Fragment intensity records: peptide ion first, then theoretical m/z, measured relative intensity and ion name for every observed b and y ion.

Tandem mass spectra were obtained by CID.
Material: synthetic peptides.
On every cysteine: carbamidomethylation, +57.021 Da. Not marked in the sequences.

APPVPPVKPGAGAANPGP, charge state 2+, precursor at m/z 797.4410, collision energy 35
266.150|5 [b_3]
365.218|26 [b_4]
455.225|3 [y_5]
462.271|2 [b_5]
583.283|1 [y_7]
615.336|75 [y_14++]
658.392|5 [b_7]
713.396|7 [y_16++]
761.922|23 [y_17++]
786.487|2 [b_8]
808.395|7 [y_10]
936.490|4 [y_11]
940.561|1 [b_10]
1011.599|2 [b_11]
1068.620|2 [b_12]
1132.611|5 [y_13]
1139.657|7 [b_13]
1229.664|100 [y_14]
1328.732|2 [y_15]
1425.785|11 [y_16]

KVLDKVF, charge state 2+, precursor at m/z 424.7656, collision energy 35
166.086|52 [y_1]
228.171|13 [b_2]
228.644|2 [b_4++]
265.155|26 [y_2]
292.692|2 [b_5++]
311.184|2 [y_5++]
341.255|8 [b_3]
342.226|37 [b_6++]
360.718|5 [y_6++]
393.250|24 [y_3]
456.282|46 [b_4]
508.277|13 [y_4]
584.377|38 [b_5]
621.361|100 [y_5]
683.445|53 [b_6]
720.429|98 [y_6]

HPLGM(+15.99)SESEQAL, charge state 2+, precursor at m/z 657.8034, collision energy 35
203.139|1 [y_2]
331.198|1 [y_3]
492.708|2 [b_9++]
547.272|4 [y_5]
552.260|1 [b_5]
556.737|14 [b_10++]
592.256|100 [b_11++]
639.292|7 [b_6]
768.334|4 [b_7]
855.367|2 [b_8]
967.404|2 [y_9]
984.409|4 [b_9]
1112.468|8 [b_10]

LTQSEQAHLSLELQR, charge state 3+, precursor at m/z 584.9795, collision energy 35
215.139|8 [b_2]
303.178|1 [y_2]
343.198|1 [b_3]
416.262|4 [y_3]
430.230|2 [b_4]
448.217|1 [b_8++]
498.285|4 [y_8++]
504.759|1 [b_9++]
533.804|5 [y_9++]
545.304|9 [y_4]
548.275|2 [b_10++]
559.272|13 [b_5]
597.833|4 [y_10++]
658.388|4 [y_5]
662.354|11 [y_11++]
669.338|2 [b_12++]
705.870|60 [y_12++]
725.880|2 [b_13++]
745.420|7 [y_6]
769.900|100 [y_13++]
820.424|24 [y_14++]
858.504|3 [y_7]
995.563|1 [y_8]